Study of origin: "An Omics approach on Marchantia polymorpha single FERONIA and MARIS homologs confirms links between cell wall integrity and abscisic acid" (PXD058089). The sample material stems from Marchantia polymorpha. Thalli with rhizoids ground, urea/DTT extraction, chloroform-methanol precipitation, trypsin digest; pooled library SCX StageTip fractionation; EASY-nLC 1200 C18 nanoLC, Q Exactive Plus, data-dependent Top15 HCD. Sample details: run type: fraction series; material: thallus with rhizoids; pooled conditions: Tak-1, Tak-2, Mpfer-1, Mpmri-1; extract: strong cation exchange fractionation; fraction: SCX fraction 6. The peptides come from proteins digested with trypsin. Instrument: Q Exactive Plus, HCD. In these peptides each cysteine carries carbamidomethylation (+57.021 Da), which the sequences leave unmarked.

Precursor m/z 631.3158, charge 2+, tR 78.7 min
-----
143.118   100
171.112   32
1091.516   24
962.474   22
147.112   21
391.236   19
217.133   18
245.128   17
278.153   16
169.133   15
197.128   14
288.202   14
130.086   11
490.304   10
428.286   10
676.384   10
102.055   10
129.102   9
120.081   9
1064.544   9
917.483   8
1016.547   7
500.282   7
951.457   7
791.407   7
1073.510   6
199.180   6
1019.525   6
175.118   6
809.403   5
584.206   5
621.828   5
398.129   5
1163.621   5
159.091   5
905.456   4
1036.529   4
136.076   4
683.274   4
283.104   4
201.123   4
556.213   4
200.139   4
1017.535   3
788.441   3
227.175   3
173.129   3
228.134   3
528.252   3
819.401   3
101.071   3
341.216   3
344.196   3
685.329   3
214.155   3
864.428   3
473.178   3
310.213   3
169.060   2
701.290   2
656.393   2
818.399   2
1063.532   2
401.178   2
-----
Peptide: GIEGNDWVLMK (99%)
Theoretical neutral mass: 1260.6173 Da; Matched intensity: 55%; Backbone bonds with an ion: 9 of 10; Measured neutral mass: 1260.617 Da
Ion assignments: 147.112: y1; 278.153: y2; 391.236: y3; 490.304: y4; 676.384: y5; 791.407: y6; 905.456: y7; 962.474: y8; 1091.516: y9; 171.112: b2; 129.102: y1-H2O; 130.086: y1-NH3; 1073.510: y9-H2O; 143.118: a2; 401.178: int. DWV; 473.178: int. GNDW; 102.055: E immonium; 159.091: W immonium